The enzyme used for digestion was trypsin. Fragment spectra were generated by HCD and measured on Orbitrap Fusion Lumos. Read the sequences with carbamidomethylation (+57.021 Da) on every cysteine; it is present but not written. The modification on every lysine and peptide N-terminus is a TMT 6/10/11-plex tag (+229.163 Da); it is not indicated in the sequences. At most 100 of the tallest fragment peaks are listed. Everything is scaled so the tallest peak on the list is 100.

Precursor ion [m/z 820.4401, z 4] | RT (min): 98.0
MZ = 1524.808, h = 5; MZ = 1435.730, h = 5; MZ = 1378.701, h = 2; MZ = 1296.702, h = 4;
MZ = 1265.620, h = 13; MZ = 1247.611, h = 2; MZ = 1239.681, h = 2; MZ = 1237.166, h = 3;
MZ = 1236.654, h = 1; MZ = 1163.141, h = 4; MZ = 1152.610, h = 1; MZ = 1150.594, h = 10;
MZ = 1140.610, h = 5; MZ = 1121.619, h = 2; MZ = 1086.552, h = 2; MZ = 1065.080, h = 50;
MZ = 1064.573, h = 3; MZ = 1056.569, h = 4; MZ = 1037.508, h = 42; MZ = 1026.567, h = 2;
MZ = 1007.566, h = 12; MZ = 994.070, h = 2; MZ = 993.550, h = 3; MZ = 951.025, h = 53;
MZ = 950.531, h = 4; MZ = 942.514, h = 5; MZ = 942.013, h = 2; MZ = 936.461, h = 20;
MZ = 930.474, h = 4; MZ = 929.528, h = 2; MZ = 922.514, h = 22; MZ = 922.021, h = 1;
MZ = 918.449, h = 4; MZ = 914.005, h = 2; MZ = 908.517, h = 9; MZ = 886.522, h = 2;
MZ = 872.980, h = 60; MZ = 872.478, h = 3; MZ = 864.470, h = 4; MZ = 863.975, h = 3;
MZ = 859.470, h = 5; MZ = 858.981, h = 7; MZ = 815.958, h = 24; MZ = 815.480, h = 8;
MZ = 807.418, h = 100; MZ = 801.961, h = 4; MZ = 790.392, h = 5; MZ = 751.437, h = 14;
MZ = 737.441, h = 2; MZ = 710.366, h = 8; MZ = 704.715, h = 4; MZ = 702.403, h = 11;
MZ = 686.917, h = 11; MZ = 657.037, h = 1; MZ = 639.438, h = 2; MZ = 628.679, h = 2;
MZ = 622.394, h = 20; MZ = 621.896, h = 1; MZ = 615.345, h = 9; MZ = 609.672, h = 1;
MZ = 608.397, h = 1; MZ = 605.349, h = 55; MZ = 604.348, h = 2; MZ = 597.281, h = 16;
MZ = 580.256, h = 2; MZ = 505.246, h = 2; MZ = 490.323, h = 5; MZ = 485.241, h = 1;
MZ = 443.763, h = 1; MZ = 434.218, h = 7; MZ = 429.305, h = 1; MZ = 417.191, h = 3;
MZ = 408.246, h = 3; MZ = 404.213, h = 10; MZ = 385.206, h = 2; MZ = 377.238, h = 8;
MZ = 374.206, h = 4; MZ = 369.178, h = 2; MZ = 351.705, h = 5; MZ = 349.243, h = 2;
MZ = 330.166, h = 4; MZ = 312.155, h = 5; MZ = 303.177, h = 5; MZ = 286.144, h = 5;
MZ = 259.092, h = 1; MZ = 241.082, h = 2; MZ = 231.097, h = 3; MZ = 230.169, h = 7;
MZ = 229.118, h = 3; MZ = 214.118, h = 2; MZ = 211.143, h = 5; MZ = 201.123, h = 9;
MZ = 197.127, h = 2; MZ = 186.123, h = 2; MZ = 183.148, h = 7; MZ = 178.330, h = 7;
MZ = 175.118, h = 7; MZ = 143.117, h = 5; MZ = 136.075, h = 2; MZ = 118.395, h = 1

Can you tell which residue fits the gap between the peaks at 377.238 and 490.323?
The residue matching the gap of 113.085 is leucine or isoleucine (L/I), residue mass 113.084.

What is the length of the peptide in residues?
Number of residues: 24.

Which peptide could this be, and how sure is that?
1. FIDPLAKEEENVGIDITEPLYMQR - 0.99

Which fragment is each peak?
y6 807.418
b11^2+ 872.980
b3 605.349
b13^2+ 951.025
b15^2+ 1065.080
y8 1037.508
b10^2+ 815.958
b12^2+ 922.514
y7 936.461
b7^2+ 622.394
y4 597.281
b9^2+ 751.437
y10 1265.620
b14^2+ 1007.566
b8^2+ 686.917
b4 702.403
y6^2+ 404.213
y9 1150.594
internal ID-CO 201.123
y5 710.366
b5 815.480
b1 377.238
y3 434.218
cleaved tag 230.169
internal PL-CO 183.148
y1 175.118
internal DIT-H2O 312.155
y6-NH3 790.392
b13-NH3^2+ 942.514
internal PL 211.143
y12 1435.730
b2 490.323
y2 303.177
internal PLY 374.206
b15-NH3^2+ 1056.569
y7-H2O 918.449
y22^3+ 930.474
b11-NH3^2+ 864.470
internal DIT 330.166
b17-H2O^2+ 1163.141
b11-H2O^2+ 863.975
internal ID 229.118
y3-NH3 417.191
internal TE 231.097
b6 886.522
b16^2+ 1121.619
y4-NH3 580.256
imm. Y 136.075
internal PLYM 505.246
a1 349.243
internal VGID 385.206
b12-NH3^2+ 914.005
b13-H2O^2+ 942.013
internal NV-CO 186.123
y11 1378.701
y10-H2O 1247.611
internal NV 214.118
internal EE-H2O 241.082
internal PLAK 639.438
internal EE 259.092
internal AK 429.305